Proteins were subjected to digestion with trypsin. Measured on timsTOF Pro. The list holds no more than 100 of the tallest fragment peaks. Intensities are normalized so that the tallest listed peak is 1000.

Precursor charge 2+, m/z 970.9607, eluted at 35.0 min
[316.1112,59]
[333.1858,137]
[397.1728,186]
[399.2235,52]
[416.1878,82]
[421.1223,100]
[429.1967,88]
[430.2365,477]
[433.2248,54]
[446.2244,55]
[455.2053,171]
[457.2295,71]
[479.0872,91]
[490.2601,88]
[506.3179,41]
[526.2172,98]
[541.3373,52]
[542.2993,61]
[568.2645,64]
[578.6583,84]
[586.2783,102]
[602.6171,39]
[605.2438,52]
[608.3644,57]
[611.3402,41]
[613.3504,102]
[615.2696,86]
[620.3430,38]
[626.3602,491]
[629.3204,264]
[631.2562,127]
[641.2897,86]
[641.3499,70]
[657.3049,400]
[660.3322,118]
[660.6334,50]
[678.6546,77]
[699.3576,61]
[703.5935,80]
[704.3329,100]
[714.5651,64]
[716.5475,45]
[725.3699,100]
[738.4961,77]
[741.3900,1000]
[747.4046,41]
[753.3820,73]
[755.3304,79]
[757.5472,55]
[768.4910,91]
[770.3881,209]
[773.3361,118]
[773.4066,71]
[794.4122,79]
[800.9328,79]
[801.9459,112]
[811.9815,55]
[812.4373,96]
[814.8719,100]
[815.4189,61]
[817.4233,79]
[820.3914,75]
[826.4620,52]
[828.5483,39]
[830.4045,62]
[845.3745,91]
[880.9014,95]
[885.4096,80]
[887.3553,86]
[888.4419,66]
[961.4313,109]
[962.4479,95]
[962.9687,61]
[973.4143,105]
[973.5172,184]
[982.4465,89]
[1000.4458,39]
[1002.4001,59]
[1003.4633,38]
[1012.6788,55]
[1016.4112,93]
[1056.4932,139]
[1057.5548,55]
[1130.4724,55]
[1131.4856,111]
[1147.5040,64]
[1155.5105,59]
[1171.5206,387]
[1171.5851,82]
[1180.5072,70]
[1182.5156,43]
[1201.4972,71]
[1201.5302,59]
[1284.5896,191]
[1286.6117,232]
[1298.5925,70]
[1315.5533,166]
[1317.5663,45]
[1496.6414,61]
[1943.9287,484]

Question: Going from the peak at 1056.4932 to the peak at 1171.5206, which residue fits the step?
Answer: The gap equals 115.0274 and corresponds to aspartate (D), which has a residue mass of 115.0269.

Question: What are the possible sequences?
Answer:
1. LAEDDLLDDEADPVPASR - 99%

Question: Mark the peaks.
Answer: 316.1112 -> internal-AED | 333.1858 -> y3 | 429.1967 -> b4 | 430.2365 -> y4 | 457.2295 -> internal-DDLL | 526.2172 -> b5-18 | 626.3602 -> y6 | 657.3049 -> b6 | 699.3576 -> y13^2 | 741.3900 -> y7 | 770.3881 -> b7 | 794.4122 -> y8-18 | 812.4373 -> y8 | 885.4096 -> b8 | 962.4479 -> parent-17^2 | 982.4465 -> b9-18 | 1000.4458 -> b9 | 1056.4932 -> y10 | 1171.5206 -> y11 | 1182.5156 -> b11-18 | 1284.5896 -> y12 | 1315.5533 -> b12

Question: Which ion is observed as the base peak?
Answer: Ion: y7. m/z: 741.3900. Corresponds to the last 7 residues (DPVPASR), charge 1+.

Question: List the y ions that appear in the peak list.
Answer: y3, y4, y6, y7, y8, y10, y11, y12 and y13.

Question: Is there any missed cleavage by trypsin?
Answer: Zero missed sites.

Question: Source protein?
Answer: Vitamin B12-dependent ribonucleotide reductase (CCNA_01966, A0A0H3C970), residues 819 to 836.